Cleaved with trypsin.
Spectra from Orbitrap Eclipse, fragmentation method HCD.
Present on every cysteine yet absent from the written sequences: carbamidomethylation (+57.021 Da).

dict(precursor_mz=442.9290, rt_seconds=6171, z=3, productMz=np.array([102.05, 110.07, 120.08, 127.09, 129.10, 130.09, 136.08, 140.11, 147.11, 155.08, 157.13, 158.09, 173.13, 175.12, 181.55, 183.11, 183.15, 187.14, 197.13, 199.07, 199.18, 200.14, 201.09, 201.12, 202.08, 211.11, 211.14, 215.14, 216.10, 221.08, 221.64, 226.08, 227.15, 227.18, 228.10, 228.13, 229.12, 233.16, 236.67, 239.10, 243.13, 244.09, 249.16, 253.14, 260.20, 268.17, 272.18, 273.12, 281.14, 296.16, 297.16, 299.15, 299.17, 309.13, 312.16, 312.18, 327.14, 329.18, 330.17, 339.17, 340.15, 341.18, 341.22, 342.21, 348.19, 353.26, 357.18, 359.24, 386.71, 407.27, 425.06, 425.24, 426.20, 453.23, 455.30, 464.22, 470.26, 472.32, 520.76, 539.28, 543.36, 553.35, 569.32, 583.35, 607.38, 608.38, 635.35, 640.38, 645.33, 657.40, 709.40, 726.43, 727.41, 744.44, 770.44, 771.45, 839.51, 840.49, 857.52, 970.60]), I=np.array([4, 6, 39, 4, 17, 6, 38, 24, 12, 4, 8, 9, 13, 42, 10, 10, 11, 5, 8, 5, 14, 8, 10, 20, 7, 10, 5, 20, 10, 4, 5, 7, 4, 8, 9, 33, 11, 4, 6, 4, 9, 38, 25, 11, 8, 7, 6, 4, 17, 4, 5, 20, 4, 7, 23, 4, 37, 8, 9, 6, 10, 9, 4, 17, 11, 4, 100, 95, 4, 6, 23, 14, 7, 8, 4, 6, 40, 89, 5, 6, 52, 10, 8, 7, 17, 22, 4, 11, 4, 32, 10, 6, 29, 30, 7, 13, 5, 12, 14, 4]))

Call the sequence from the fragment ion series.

Precursor m/z = 442.9290, charge = 3+, neutral mass = 1325.765 Da.

y ladder (C-terminus first), start = water + proton (19.018):
y1 175.12: +156.10 = R
y? 359.24: +184.12 = a gap that may be A + L/I (this step gives no order)
y? 472.32: +113.08 = L/I
y? 543.36: +71.04 = A
y? 657.40: +114.04 = N
y? 744.44: +87.04 = S
y? 857.52: +113.08 = L/I
y? 970.60: +113.08 = L/I
The last y ion falls 356.17 short of MH+, which corresponds to an unassigned stretch

b ions, from the N-terminus, starting at a proton (1.007):
b2 228.13: +227.12 = a gap that may be A + R, or L/I + N, or Q + V (this step gives no order)
b3 357.18: +129.05 = E
b4 470.26: +113.08 = L/I
b5 583.35: +113.09 = L/I

Combined: [gap 227.12]ELLSNAL[gap 184.12]R. These steps give only the mass of each gap. L stands for leucine or isoleucine, which have the same mass.

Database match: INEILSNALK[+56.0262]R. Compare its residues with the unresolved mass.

The gap of 227.12 is IN, calculated 227.127.
The gap of 184.12 is K[+56.0262], calculated 184.121.
Total: 1325.767 Da calculated, 1325.765 Da from the precursor.

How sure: fairly high, 90%
Identified fragments: 102.05 (E immonium); 158.09 (y1-NH3+); 173.13 (internal-LS-CO); 175.12 (y1+); 183.11 (internal-LS-H2O); 199.18 (internal-IL-CO); 200.14 (a2+); 201.12 (internal-LS); 202.08 (internal-SN); 211.11 (b2-NH3+); 215.14 (internal-EI-CO); 216.10 (internal-NE-CO); 226.08 (internal-NE-H2O); 227.18 (internal-IL); 228.13 (b2+); 236.67 (y3++); 243.13 (internal-EI); 244.09 (internal-NE); 272.18 (y4++); 273.12 (internal-SNA); 299.17 (internal-NAL); 329.18 (a3+); 339.17 (b3-H2O+); 340.15 (b3-NH3+); 342.21 (y2-NH3+); 357.18 (b3+); 359.24 (y2+); 453.23 (b4-NH3+); 455.30 (y3-NH3+); 470.26 (b4+); 472.32 (y3+); 543.36 (y4+); 583.35 (b5+); 640.38 (y5-NH3+); 657.40 (y5+); 726.43 (y6-H2O+); 727.41 (y6-NH3+); 744.44 (y6+); 839.51 (y7-H2O+); 840.49 (y7-NH3+); 857.52 (y7+); 970.60 (y8+)